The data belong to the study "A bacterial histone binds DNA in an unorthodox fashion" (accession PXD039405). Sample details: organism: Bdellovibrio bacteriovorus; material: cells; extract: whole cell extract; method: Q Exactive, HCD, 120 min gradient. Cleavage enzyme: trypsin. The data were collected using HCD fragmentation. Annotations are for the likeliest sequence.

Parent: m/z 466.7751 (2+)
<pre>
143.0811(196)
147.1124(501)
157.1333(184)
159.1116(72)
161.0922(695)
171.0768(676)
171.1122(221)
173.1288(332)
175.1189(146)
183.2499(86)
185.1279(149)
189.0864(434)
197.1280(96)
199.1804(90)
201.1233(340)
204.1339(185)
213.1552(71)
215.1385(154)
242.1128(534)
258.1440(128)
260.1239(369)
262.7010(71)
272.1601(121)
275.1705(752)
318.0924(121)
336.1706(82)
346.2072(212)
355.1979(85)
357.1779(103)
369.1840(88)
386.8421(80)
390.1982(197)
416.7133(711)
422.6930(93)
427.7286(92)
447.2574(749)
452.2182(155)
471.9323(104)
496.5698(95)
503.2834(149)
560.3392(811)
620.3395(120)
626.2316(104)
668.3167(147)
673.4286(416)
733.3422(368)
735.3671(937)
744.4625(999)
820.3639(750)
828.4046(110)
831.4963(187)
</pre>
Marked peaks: 147.11 is y1+; 157.13 is int AL-CO; 161.09 is a2+; 171.08 is b2-H2O+; 185.13 is int AL; 189.09 is b2+; 197.13 is int LT-H2O; 215.14 is int LT; 242.11 is b3-H2O+; 258.14 is y2-NH3+; 260.12 is b3+; 272.16 is y5-NH3++; 275.17 is y2+; 346.21 is y3+; 355.20 is b4-H2O+; 447.26 is y4+; 560.34 is y5+; 673.43 is y6+; 744.46 is y7+; 831.50 is y8+
Putative IDs:
  TSALLTAQK [confident, 99%]
Modified residues: none; Precursor error: +1.9 ppm; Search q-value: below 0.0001; Organism: Bdellovibrio bacteriovorus